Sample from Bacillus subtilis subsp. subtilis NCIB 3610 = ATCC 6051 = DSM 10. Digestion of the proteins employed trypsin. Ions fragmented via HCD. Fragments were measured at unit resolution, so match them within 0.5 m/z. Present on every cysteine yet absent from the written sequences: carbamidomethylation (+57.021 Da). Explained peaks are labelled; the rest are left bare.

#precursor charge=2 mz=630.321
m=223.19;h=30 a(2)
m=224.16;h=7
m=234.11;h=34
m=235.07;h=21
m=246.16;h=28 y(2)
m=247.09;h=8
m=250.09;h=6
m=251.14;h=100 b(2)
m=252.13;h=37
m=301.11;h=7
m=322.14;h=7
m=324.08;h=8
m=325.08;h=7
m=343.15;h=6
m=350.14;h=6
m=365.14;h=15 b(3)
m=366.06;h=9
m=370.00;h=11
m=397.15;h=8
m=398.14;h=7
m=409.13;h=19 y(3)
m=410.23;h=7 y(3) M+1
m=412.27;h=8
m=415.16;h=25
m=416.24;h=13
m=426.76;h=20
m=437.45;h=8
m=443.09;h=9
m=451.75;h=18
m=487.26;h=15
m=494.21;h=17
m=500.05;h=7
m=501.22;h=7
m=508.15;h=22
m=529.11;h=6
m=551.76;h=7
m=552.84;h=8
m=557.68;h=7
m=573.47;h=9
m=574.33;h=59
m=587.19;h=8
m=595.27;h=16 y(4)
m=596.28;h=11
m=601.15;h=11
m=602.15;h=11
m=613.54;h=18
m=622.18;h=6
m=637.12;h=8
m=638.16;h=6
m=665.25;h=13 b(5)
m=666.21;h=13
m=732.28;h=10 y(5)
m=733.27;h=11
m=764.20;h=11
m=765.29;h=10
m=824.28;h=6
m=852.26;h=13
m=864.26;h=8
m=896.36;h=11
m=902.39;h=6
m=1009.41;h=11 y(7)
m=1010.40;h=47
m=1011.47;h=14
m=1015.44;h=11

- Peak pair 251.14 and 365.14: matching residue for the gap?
  The gap amounts to 114.00; the matching residue is asparagine (N) at residue mass 114.04.

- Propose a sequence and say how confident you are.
  LHNYHWYVK 99%

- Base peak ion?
  You are looking at b(2) at m/z 251.14, which corresponds to the first 2 residues (LH), charge 1+.

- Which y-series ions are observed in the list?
  y2, y3, y4, y5 and y7.

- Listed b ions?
  b2, b3 and b5.